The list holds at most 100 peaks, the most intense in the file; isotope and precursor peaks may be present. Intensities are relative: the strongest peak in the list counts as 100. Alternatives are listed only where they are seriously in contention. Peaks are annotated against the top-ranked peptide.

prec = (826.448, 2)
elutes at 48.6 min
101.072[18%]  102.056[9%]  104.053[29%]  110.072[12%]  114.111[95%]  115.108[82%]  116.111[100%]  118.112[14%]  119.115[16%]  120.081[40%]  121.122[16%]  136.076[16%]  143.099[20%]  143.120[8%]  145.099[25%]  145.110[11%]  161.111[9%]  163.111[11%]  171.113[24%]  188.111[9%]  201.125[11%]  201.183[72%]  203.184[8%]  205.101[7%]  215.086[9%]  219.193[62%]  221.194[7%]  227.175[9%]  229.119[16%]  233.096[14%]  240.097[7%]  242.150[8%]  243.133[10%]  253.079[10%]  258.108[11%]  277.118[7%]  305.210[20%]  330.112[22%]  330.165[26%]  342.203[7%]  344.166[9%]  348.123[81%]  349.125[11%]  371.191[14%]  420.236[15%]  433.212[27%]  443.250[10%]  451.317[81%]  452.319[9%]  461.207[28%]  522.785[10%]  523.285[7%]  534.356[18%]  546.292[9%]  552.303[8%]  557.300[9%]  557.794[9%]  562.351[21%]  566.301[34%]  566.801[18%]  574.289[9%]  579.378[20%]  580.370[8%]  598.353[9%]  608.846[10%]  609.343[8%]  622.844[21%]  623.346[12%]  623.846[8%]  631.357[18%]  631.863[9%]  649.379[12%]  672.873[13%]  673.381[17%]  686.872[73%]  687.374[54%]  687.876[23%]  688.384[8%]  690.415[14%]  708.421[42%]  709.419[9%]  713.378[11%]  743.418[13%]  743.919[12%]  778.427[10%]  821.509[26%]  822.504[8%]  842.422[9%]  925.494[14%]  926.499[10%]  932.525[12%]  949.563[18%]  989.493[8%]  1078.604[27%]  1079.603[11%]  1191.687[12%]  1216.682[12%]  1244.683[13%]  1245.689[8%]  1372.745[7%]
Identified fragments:
| m/z | ion |
|---|---|
| 116.111 | reporter ion |
| 114.111 | reporter ion |
| 115.108 | reporter ion |
| 348.123 | b3 |
| 451.317 | y1 |
| 708.421 | y3 |
| 104.053 | immonium M |
| 461.207 | b4 |
| 1078.604 | y6 |
| 433.212 | a4 |
| 821.509 | y4 |
| 330.165 | int. TDL |
| 330.112 | b3-H2O |
| 562.351 | y2-NH3 |
| 579.378 | y2 |
| 305.210 | cleaved tag |
| 101.072 | immonium Q |
| 949.563 | y5 |
| 121.122 | reporter ion |
| 119.115 | reporter ion |
| 233.096 | b2 |
| 118.112 | reporter ion |
| 371.191 | int. LEQ |
| 690.415 | y3-H2O |
| 1191.687 | y7 |
| 349.125 | b3 M+1 |
| 1079.603 | y6 M+1 |
| 443.250 | int. TDLL |
| 452.319 | y1 M+1 |
| 546.292 | a5 |
| 709.419 | y3 M+1 |
| 102.056 | immonium E |
| 215.086 | b2-H2O |
| 574.289 | b5 |
| 205.101 | a2 |
| 342.203 | int. DLL |
Putative peptide: MTDLLEQIEQK(+304.21)
Confidence: 99%
Other possibilities: none
Mods: an iTRAQ 8-plex tag on K11
Elemental formula: C64[13C]7H122N17[15N]O24S
Bond coverage: 9 of 10
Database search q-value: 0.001
Precursor neutral mass: 1650.881 Da

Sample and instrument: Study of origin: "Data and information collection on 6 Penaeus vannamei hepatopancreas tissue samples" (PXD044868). The sample was prepared from Penaeus vannamei. Conditions of this sample: material: hepatopancreas; treatment: white spot syndrome virus infection; time: 12 h post infection. Cleaved with trypsin. The instrument was Q Exactive HF.